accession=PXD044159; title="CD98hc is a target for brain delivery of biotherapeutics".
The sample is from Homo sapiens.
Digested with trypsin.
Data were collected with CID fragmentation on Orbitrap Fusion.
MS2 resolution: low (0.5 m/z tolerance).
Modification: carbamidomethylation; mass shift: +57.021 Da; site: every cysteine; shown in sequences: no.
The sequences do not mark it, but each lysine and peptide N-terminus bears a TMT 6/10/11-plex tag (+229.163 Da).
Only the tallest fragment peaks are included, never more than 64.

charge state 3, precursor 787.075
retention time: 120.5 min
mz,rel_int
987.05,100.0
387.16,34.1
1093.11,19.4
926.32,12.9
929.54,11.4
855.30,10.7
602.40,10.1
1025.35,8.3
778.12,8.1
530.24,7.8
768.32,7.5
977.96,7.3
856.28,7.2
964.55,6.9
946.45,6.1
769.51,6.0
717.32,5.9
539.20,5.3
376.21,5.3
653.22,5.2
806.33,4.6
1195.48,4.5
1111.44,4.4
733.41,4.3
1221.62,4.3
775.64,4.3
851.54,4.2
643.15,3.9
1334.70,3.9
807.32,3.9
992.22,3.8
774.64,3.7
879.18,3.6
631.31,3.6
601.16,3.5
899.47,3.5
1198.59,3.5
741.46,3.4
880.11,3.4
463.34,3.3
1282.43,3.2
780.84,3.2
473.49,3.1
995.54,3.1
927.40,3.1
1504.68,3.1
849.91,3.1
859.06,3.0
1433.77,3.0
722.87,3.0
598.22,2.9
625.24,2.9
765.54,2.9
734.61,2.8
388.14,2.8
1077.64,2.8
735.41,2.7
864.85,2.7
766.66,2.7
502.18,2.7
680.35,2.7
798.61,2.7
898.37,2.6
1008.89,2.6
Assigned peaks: 387.16 [y3 +PN(deam)R] | 502.18 [y4 +D] | 631.31 [y5 +E] | 768.32 [y6 +H] | 855.30 [y7 +S] | 926.32 [y8 +A] | 1025.35 [y9 +V] | 1195.48 [y11 +GL] | 598.22 [y11(2+)] | 859.06 [y16(2+)] | 1008.89 [y19(2+) +AQT] | 806.33 [b5] | 1077.64 [b8 +GTL] | 1221.62 [b10 +SG] | 1334.70 [b11 +L] | 1433.77 [b12 +V] | 717.32 [b12(2+)] | 929.54 [b16(2+)] | 987.05 [b17(2+) +D] | 1093.11 [b19(2+) +PN(deam)] | 946.45 [b7-H2O] | 602.40 [b10-H2O(2+)] | 388.14 [y3 isotope] | 856.28 [y7 isotope] | 927.40 [y8 isotope]
Putative peptide: LAQTYGTLSGLVASHEDPN(deam)R 0.98
Modifications: deamidation on N19; Formula: C99[13C]4H164N27[15N]O35; Monoisotopic mass: 2358.2018 Da; Intensity explained: 64%; Bond coverage: 14 of 19; Precursor neutral mass: 2358.203 Da; Residues whose order the peaks leave open: A2-T4, G6-L8, P18-N19